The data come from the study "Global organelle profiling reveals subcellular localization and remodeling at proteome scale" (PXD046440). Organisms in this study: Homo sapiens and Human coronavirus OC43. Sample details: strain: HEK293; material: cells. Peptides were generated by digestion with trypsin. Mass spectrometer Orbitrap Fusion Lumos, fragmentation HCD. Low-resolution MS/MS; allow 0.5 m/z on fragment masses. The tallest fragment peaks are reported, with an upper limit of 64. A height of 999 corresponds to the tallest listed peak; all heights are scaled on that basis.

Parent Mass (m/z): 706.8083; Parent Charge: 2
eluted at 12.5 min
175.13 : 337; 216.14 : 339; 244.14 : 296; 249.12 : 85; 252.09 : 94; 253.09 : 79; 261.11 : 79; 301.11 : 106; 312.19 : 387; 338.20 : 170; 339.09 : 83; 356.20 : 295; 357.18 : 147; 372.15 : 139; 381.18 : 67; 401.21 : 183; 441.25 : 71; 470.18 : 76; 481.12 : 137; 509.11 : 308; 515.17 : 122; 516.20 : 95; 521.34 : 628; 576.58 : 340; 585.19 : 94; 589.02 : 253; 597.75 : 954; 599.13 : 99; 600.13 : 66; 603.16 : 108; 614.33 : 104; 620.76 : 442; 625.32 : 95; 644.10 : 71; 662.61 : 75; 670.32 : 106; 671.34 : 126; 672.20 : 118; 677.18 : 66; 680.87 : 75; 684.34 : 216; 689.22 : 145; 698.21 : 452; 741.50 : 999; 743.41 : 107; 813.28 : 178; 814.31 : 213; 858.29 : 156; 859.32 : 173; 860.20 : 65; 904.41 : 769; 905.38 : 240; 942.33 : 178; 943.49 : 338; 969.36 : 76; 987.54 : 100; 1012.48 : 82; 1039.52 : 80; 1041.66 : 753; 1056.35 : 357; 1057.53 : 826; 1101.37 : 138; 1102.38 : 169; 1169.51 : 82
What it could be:
1. [Carbamidomethyl]-DAQHYGGWEHR | toss-up
2. D[Carbamidomethyl]AQHYGGWEHR | long shot
The site of the modification is ambiguous.
Protein match: Neutral alpha-glucosidase AB (GANAB, Q14697) | Residues: 559-569 | Protein's organism: Homo sapiens | Measured neutral mass: 1411.602 Da
Explained peaks (best match):
| m/z | ion |
|---|---|
| 175.13 | y1 |
| 216.14 | a2 |
| 244.14 | b2 |
| 312.19 | y2 |
| 372.15 | b3 |
| 441.25 | y3 |
| 509.11 | b4 |
| 521.34 | y8++ |
| 585.19 | y9++ |
| 620.76 | y10++ |
| 684.34 | y5 |
| 698.21 | parent-H2O++ |
| 741.50 | y6 |
| 904.41 | y7 |
| 905.38 | y7 iso1 |
| 1041.66 | y8 |
| 1101.37 | b9 |
| 1169.51 | y9 |